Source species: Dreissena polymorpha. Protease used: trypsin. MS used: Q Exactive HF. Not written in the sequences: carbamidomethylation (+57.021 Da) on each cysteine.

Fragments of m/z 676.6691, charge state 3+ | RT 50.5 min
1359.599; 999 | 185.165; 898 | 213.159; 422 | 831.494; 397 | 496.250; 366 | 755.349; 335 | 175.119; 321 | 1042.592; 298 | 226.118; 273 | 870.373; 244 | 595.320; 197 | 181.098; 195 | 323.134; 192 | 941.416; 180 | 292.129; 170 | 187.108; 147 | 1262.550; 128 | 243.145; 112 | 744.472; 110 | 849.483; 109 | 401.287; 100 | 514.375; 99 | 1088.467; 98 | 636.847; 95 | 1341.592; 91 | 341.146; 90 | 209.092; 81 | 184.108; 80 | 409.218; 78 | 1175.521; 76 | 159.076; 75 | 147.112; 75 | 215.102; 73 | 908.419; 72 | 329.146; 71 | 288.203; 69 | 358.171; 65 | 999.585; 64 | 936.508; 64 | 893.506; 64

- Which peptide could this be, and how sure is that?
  {"VLVDNKPSSFADCVSYAR": "99%"}

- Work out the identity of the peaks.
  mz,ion
1359.60,y12
185.17,a2
213.16,b2
496.25,y4
755.35,y6
175.12,y1
870.37,y7
595.32,y5
941.42,y8
187.11,VS internal
1262.55,y11
243.15,NK internal
1341.59,y12-H2O
409.22,y3
1175.52,y10
215.10,VD internal
908.42,y16 2+
329.15,VDN internal
358.17,DNK internal

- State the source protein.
  E1 ubiquitin-activating enzyme (DPMN_121144, A0A9D4JP70), residues 686 to 703.

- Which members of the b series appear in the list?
  b2.

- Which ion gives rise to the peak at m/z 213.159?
  m/z 213.159 is b2: the first 2 residues (VL), charge 1+.

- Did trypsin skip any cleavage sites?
  The peptide contains none.